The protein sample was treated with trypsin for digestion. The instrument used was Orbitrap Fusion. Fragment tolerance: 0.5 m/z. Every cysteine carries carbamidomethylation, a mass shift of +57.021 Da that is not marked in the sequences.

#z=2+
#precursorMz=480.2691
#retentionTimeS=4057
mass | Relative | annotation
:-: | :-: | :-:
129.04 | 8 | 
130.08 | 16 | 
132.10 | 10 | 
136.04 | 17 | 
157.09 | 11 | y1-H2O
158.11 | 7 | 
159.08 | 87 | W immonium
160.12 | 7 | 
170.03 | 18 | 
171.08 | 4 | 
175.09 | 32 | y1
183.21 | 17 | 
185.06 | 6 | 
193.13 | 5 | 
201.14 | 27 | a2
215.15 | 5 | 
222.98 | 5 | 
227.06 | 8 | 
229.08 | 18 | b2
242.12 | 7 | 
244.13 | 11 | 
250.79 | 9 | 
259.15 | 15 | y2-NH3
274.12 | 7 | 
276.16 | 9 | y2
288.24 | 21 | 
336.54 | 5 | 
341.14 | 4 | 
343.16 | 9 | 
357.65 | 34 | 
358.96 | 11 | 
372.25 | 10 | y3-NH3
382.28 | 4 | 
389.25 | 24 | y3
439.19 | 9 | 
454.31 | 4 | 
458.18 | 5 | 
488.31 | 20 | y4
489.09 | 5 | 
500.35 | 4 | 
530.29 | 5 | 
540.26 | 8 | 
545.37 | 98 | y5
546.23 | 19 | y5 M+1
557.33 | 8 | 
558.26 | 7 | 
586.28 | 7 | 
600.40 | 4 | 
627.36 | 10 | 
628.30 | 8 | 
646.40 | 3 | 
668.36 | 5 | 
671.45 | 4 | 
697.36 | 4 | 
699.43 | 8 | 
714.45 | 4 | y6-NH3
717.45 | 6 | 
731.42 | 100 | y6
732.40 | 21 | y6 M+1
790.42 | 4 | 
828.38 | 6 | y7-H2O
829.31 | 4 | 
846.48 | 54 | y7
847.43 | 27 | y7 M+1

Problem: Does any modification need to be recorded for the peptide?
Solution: No, none to report.

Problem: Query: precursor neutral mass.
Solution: That works out to 958.524 Da: (m/z − 1.00728) × 2.

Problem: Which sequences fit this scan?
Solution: {"IDWGVITR": 0.99}

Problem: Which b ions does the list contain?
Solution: b2.

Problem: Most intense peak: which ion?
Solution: The annotation at m/z 731.42 is y6, which stands for the last 6 residues (WGVITR), charge 1+.

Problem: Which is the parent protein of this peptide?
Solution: PQQ-dependent dehydrogenase, methanol/ethanol family (MSMEI_3638, I7GAC1), residues 365 to 372.

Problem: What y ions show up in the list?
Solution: y1, y2, y3, y4, y5, y6 and y7.